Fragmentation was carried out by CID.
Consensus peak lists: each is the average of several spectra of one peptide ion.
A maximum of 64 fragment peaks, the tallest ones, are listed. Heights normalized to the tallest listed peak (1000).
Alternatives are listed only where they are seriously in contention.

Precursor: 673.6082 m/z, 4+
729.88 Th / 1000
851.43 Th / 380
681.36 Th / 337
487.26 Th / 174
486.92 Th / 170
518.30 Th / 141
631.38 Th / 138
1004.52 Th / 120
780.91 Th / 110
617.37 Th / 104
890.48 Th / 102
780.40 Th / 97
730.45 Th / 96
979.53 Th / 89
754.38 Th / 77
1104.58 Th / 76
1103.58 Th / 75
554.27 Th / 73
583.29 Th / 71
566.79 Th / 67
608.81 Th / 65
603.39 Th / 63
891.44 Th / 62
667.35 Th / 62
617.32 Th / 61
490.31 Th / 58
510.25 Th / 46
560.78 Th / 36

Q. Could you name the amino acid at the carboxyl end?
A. Arginine, R.

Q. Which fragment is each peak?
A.
| m/z | ion |
|---|---|
| 729.88 | y13²⁺ |
| 851.43 | y7 |
| 681.36 | y12²⁺ |
| 487.26 | y13³⁺ M+1 |
| 486.92 | y13³⁺ |
| 518.30 | b5 |
| 631.38 | b6 |
| 1004.52 | b9 |
| 780.91 | y14²⁺ M+1 |
| 617.37 | int PVAHIV |
| 890.48 | b8 |
| 780.40 | y14²⁺ |
| 730.45 | b7 |
| 979.53 | y8 |
| 754.38 | y6 |
| 554.27 | y4 |
| 583.29 | y10²⁺ |
| 566.79 | b10²⁺ |
| 608.81 | b11-NH3²⁺ |
| 603.39 | a6 |
| 667.35 | y5 |
| 617.32 | b11²⁺ |
| 490.31 | a5 |

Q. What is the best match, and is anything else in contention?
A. LPVAHIVC[Carbamidomethyl]NQTPPVGEKPSLMTFR
Reliability: 99%

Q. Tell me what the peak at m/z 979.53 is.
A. m/z 979.53 = y8; the last 8 residues (KPSLMTFR), charge 1+.

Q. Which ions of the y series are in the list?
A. y4, y5, y6, y7, y8, y10, y12, y13 and y14.